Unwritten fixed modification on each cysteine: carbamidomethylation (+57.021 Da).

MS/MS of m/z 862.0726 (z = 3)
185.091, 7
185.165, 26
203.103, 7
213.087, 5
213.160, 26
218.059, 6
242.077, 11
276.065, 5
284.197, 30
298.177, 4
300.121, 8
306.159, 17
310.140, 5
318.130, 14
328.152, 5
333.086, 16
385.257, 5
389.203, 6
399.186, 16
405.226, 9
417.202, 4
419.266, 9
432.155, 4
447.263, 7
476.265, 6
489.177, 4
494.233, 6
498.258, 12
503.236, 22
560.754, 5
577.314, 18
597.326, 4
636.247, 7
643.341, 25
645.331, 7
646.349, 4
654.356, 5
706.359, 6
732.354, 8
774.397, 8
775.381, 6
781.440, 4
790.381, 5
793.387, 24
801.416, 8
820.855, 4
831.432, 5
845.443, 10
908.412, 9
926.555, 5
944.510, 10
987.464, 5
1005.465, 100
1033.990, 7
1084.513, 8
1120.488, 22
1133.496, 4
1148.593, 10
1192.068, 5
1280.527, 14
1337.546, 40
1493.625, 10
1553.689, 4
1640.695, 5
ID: VIAYPTEAVFGVGCDPDSETAVMR
How sure: almost certain
Modified residues: only the fixed ones; Calculated monoisotopic mass: 2583.1985 Da; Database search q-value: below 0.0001; From protein: Threonylcarbamoyl-AMP synthase (tsaC, Q8X8F8); Measured neutral mass: 2583.196 Da; Order not fixed by the main ion series: V1-I2, P5-E7, M23-R24
Matched peaks:
185.091, 7 (int. DP-CO)
185.165, 26 (a2)
203.103, 7 (unknown)
213.087, 5 (int. DP)
213.160, 26 (b2)
218.059, 6 (int. GC)
242.077, 11 (unknown)
276.065, 5 (int. CD)
284.197, 30 (b3)
298.177, 4 (unknown)
300.121, 8 (int. PDS)
306.159, 17 (y2)
310.140, 5 (int. PTE-H2O)
318.130, 14 (int. SET)
328.152, 5 (int. PTE)
333.086, 16 (int. GCD)
385.257, 5 (unknown)
389.203, 6 (unknown)
399.186, 16 (int. PTEA)
405.226, 9 (y3)
417.202, 4 (unknown)
419.266, 9 (a4)
432.155, 4 (int. VGCD)
447.263, 7 (b4)
476.265, 6 (y4)
489.177, 4 (unknown)
494.233, 6 (y9-H2O++)
498.258, 12 (int. PTEAV)
503.236, 22 (y9++)
560.754, 5 (y10++)
577.314, 18 (y5)
597.326, 4 (unknown)
636.247, 7 (unknown)
643.341, 25 (unknown)
645.331, 7 (unknown)
646.349, 4 (unknown)
654.356, 5 (unknown)
706.359, 6 (y6)
732.354, 8 (unknown)
774.397, 8 (b7)
775.381, 6 (y7-H2O)
781.440, 4 (unknown)
790.381, 5 (unknown)
793.387, 24 (y7)
801.416, 8 (unknown)
820.855, 4 (y15++)
831.432, 5 (unknown)
845.443, 10 (b8)
908.412, 9 (y8)
926.555, 5 (unknown)
944.510, 10 (b9)
987.464, 5 (y9-H2O)
1005.465, 100 (y9)
1033.990, 7 (unknown)
1084.513, 8 (unknown)
1120.488, 22 (y10)
1133.496, 4 (unknown)
1148.593, 10 (b11)
1192.068, 5 (unknown)
1280.527, 14 (y11)
1337.546, 40 (y12)
1493.625, 10 (y14)
1553.689, 4 (unknown)
1640.695, 5 (y15)

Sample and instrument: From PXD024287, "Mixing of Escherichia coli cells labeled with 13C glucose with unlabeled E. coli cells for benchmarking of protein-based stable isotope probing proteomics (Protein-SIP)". The sample is from Escherichia coli. Recorded for this sample: strain: K-12; material: cell pellet; medium: M9 minimal medium with glucose. The proteins were cleaved with trypsin. Instrument used: Q Exactive Plus. Fragmentation used: HCD.